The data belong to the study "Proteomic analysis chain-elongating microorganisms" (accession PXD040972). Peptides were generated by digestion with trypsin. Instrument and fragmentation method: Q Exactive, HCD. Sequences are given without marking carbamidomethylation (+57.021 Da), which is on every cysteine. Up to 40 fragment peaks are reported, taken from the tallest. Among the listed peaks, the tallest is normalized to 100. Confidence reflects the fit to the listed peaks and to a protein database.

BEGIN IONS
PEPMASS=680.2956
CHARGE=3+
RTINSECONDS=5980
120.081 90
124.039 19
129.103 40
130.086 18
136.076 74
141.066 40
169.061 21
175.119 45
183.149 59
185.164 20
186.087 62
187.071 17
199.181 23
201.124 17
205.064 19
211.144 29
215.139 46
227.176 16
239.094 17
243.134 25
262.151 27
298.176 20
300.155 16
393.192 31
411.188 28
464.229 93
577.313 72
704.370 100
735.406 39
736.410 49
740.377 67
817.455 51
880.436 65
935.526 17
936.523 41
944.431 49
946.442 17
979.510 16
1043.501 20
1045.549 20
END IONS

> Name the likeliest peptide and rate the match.
ANFTGECSEVGM(ox)YLAMSR (prob. 99%)

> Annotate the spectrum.
y4+ = 464.229, imm. F = 120.081, imm. Y = 136.076, y5+ = 577.313, y6+ = 740.377, y8-CH4SO+ = 880.436, b2+ = 186.087, y8+ = 944.431, y1+ = 175.119, y3+ = 393.192, y2+ = 262.151, b2-NH3+ = 169.061, y9+ = 1043.501, int. GM(ox) = 205.064, int. GE = 187.071, y9-CH4SO+ = 979.510

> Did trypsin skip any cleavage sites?
Zero.